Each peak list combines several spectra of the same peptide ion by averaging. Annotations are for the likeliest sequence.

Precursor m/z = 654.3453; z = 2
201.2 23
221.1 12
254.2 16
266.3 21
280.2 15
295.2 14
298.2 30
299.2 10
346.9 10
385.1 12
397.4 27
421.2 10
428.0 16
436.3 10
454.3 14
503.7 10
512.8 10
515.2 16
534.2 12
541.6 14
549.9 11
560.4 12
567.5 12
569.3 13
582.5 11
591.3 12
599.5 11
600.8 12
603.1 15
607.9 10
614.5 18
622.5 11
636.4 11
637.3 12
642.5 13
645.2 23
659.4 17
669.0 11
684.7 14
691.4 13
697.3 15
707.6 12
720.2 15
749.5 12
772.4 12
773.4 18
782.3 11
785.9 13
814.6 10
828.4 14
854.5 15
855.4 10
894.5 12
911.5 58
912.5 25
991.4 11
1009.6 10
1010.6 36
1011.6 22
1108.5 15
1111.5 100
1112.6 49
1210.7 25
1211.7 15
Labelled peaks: 266.3 [y2 +L(+6.02)K], 560.4 [y4 +YM], 691.4 [y5 +M], 854.5 [y6 +Y], 428.0 [y6^2], 911.5 [y7 +G], 1010.6 [y8 +V], 1111.5 [y9 +T], 1210.7 [y10 +V], 298.2 [b3 +PVT], 454.3 [b5 +VG], 280.2 [b3-H2O], 436.3 [b5-H2O], 397.4 [y3 or b4], 855.4 [y6 iso1], 912.5 [y7 iso1], 1011.6 [y8 iso1], 1112.6 [y9 iso1], 1211.7 [y10 iso1]
Proposed peptide: PVTVGYMYML(+6.02)K - high
Modified residues: a heavy SILAC label on L10 | Chemical formula: C55[13C]6H96N12O15S2 | Monoisotopic mass: 1306.6761 Da | Matched intensity: 47% | Cleavages seen: 8 of 10 | Source protein: DNA-directed RNA polymerase subunit beta (rpoB, P0A8V2)

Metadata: The biological source of the sample is Escherichia coli. MS2 fragmentation method: HCD. Fragment m/z values are accurate only to about 0.5.